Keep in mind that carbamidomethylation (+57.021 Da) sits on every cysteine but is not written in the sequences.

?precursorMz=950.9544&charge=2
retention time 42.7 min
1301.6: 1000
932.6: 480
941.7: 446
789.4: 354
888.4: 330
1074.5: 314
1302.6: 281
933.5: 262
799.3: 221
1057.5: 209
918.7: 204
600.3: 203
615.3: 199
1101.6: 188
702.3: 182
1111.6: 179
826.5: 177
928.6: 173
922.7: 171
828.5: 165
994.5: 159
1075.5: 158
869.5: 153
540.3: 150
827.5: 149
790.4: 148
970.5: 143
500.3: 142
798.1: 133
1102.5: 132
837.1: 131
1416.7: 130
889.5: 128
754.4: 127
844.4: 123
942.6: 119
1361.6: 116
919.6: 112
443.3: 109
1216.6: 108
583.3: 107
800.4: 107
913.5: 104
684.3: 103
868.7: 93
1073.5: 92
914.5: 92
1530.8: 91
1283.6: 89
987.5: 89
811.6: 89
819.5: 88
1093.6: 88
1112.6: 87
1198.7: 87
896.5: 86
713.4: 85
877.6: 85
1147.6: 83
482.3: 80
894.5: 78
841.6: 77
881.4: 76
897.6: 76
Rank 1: LGAENDPFSTDTLSSHPL
How sure: firm, 99%
Other possibilities: -
Elemental formula: C82H125N21O31
Precursor error: +4.8 ppm
Share of listed intensity explained: 34%
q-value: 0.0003
Specificity: one end was not made by the enzyme
Order taken from the database: G2-E4, P7-F8, T12-L13, S14-L18
Fragment ions: 540.3 = y(5) | 754.4 = y(7) | 869.5 = y(8) | 970.5 = y(9) | 1057.5 = y(10) | 1301.6 = y(12) | 1416.7 = y(13) | 1530.8 = y(14) | 894.5 = y(17)++ | 600.3 = b(6) | 844.4 = b(8) | 1147.6 = b(11) | 1361.6 = b(13) | 583.3 = b(6)-NH3 | 826.5 = b(8)-H2O | 941.7 = parent-H2O++ | 1302.6 = y(12) M+1

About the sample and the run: Conditions of this sample: run type: standard; material: synthetic tryptic peptide pool. MS instrument: Orbitrap Fusion ETD | fragmentation: CID. The fragment scans are low resolution (about ±0.5 m/z). Origin: chemical peptide synthesis.